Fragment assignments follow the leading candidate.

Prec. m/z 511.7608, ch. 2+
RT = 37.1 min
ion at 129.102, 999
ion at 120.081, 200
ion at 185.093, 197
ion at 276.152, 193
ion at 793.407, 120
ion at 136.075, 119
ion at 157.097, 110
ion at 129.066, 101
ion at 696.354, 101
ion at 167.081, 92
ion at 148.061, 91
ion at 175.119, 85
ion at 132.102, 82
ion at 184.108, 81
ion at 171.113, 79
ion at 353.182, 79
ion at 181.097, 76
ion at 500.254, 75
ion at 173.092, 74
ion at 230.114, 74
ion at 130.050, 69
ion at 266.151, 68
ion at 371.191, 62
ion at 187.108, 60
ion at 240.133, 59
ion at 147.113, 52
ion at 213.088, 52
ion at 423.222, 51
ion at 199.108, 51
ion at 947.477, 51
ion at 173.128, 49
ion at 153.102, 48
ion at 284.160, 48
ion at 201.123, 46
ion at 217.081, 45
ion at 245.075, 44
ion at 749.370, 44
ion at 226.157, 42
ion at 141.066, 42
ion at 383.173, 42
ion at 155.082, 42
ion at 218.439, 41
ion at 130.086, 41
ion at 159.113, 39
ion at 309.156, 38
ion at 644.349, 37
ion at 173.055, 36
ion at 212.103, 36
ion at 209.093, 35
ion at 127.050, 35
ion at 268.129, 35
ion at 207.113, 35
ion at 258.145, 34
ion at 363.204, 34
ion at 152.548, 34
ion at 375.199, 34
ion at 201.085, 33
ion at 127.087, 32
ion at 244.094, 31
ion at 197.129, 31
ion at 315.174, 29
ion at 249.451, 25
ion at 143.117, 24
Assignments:
* 120.081 = imm. F
* 129.066 = b2
* 130.050 = y1-H2O
* 148.061 = y1
* 212.103 = b3-H2O
* 230.114 = b3
* 258.145 = y2-H2O
* 266.151 = int PSV-H2O
* 276.152 = y2
* 284.160 = int PSV
* 309.156 = b4-H2O
* 363.204 = int SFK
* 371.191 = int PSVS
* 423.222 = y3
* 696.354 = y6
* 793.407 = y7
* 947.477 = y9-H2O
Ranking:
#1 GATPSVSFKE [99%]
Mods: none
Elemental formula: C45H71N11O16
Calculated monoisotopic mass: 1021.5080 Da
Error: -1.0 ppm
Intensity explained: 28%
Cleavages seen: 6 of 9
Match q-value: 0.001
Measured neutral mass: 1021.507 Da
Termini: one end was not made by the enzyme
Residues whose order the peaks leave open: G1-A2, S5-S7

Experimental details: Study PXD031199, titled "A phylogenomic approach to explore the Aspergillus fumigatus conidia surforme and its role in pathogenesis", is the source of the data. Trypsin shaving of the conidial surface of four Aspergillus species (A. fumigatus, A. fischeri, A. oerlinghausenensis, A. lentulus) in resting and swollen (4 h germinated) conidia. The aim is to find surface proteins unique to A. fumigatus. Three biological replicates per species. Proteolysis was carried out with trypsin. Measurements were performed with Q Exactive HF as the instrument.